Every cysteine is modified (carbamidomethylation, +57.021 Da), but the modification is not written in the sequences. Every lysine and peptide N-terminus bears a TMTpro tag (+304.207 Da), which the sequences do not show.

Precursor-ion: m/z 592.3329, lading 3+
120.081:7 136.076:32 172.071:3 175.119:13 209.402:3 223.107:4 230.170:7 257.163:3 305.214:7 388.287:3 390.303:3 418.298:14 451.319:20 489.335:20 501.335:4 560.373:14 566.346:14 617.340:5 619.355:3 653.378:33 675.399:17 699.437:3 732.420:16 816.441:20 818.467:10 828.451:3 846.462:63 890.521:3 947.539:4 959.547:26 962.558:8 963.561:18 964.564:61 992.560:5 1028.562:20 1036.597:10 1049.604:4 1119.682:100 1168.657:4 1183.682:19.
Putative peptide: LAADGNIYSDK
Reliability: almost certain, 99%
Modifications: only the fixed ones; Molecular formula: C66[13C]14H129N15[15N]4O25; Monoisotopic mass: 1773.9758 Da; Precursor mass error: +0.6 ppm; Share of listed intensity explained: 50%; Bonds covered: 10 of 10; Protein's organism: Python bivittatus; Neutral mass: 1773.977 Da
Peak identities: {"136.076": "immonium Y", "172.071": "internal-GN", "305.214": "cleaved tag", "390.303": "a1", "418.298": "b1", "451.319": "y1", "489.335": "b2", "560.373": "b3", "566.346": "y2", "653.378": "y3", "675.399": "b4", "732.420": "b5", "816.441": "y4", "818.467": "a6", "828.451": "b6-H2O", "846.462": "b6", "959.547": "b7"}

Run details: Sample origin: Python bivittatus. The protease here was trypsin. The instrument used was Q Exactive HF-X. Fragment peaks have been charge-reduced to 1+ wherever their charge could be determined.